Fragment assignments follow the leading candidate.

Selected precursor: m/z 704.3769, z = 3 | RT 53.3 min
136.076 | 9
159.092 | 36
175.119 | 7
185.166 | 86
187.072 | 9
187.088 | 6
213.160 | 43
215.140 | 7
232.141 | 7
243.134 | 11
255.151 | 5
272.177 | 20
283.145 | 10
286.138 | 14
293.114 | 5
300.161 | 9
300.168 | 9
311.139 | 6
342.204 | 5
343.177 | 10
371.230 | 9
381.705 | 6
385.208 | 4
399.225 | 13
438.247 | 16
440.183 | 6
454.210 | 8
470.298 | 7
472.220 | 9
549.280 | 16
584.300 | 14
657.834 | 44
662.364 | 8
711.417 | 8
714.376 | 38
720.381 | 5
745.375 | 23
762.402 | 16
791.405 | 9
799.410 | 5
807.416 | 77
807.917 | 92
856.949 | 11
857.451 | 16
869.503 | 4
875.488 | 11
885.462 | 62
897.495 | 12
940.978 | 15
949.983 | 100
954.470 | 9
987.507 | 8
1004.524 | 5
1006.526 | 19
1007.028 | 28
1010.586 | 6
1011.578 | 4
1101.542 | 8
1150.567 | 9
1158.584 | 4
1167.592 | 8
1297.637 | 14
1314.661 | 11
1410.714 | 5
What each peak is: 175.119 [y1 +R], 232.141 [y2 +G], 762.402 [y6], 381.705 [y6^2+], 875.488 [y7 +L], 438.247 [y7^2+], 1004.524 [y8 +E], 1167.592 [y9 +Y], 584.300 [y9^2+], 1314.661 [y10 +F], 657.834 [y10^2+], 714.376 [y11^2+ +I], 807.416 [y12^2+ +W], 856.949 [y13^2+ +V], 885.462 [y14^2+ +G], 949.983 [y15^2+ +E], 1006.526 [y16^2+ +L], 213.160 [b2 +VL], 342.204 [b3 +E], 399.225 [b4 +G], 745.375 [y6-NH3], 987.507 [y8-NH3], 1150.567 [y9-NH3], 1297.637 [y10-NH3], 1410.714 [y11-NH3], 940.978 [y15-H2O^2+], 185.166 [a2], 371.230 [a4], 187.072 [int EG], 215.140 [int LE-CO], 243.134 [int LE], 283.145 [int FY-CO], 286.138 [int EGV], 293.114 [int YE], 311.139 [int FY], 343.177 [int GVW], 440.183 [int FYE], 472.220 [int EGVW], 136.076 [Imm-Y], 159.092 [Imm-W], 807.917 [y12^2+ 13C], 857.451 [y13^2+ 13C], 1007.028 [y16^2+ 13C]
Peptide: VLEGVWIFYELPNYRGR (99%)
PTMs: none
Elemental formula: C101H147N25O25
Calculated monoisotopic mass: 2110.1000 Da
Precursor mass error: +4.2 ppm
Matched intensity: 85%
Backbone bonds with an ion: 13 of 16
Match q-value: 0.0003
Protein: Gamma-crystallin S (CRYGS, P22914)
Neutral mass: 2110.109 Da
Residues whose order the peaks leave open: P12-R15

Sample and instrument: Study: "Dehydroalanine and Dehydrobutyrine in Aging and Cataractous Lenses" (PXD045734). The analysed material came from Homo sapiens. Recorded for this sample: material: lens fiber cells; extract: urea-insoluble fraction; lens region: inner nucleus. The protease used was trypsin. Tandem mass spectra were obtained on Q Exactive by means of HCD fragmentation.